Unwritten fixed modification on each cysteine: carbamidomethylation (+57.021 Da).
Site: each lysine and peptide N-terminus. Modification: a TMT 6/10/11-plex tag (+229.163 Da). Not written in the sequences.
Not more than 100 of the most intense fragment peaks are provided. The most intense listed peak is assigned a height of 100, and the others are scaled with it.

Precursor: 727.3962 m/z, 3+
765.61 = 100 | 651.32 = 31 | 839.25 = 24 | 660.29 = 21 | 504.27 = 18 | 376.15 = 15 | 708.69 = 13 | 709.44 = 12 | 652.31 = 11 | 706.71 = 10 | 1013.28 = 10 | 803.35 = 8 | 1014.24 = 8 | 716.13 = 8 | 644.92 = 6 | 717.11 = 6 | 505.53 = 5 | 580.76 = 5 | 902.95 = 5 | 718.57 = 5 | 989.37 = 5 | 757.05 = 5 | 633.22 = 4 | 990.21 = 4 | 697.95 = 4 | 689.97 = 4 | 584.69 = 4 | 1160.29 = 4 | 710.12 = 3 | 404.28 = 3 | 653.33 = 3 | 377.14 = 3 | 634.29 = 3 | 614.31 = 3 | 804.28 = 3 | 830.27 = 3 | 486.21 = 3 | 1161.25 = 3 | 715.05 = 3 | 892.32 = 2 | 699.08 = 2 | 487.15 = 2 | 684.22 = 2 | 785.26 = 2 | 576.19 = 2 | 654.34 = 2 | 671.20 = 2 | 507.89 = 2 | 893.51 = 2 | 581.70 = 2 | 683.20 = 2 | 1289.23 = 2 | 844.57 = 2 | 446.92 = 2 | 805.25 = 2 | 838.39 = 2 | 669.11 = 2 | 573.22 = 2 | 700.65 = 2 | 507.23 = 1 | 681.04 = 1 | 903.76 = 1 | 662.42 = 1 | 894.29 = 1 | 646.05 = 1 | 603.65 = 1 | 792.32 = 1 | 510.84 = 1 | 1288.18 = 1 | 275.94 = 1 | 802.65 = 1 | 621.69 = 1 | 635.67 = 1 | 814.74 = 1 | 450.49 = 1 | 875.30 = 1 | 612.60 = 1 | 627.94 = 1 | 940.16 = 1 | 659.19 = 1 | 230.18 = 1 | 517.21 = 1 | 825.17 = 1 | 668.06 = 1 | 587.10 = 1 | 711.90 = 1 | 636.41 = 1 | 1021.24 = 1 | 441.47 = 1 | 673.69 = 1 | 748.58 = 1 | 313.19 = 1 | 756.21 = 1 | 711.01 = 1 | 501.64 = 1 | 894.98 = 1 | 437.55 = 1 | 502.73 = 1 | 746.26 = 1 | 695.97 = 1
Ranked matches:
- NDGAESPIFQQLFQK | confident, 99%
Formula: C93[13C]8H156N22[15N]2O29
Calculated monoisotopic mass: 2179.1679 Da
Backbone bonds with an ion: 9 of 14
Precursor neutral mass: 2179.167 Da
Order not shown by the fragments: N1-E5, P7-I8
Ions assigned:
376.15: y1
504.27: y2
651.32: y3
892.32: y5
716.13: b5
803.35: b6
1013.28: b8
1160.29: b9
580.76: b9²⁺
644.92: b10²⁺
708.69: b11²⁺
765.61: b12²⁺
839.25: b13²⁺
902.95: b14²⁺
486.21: y2-H2O
633.22: y3-H2O
785.26: b6-H2O
377.14: y1 isotope
652.31: y3 isotope
804.28: b6 isotope
1161.25: b9 isotope

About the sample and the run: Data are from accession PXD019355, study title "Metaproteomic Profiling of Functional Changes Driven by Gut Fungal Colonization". The sample comes from Mus musculus. Recorded for this sample: material: jejunal tissue. Proteins were digested with trypsin. The mass spectrometer used was Orbitrap Fusion Lumos, with CID as the fragmentation method. Fragments were measured at unit resolution, so match them within 0.5 m/z.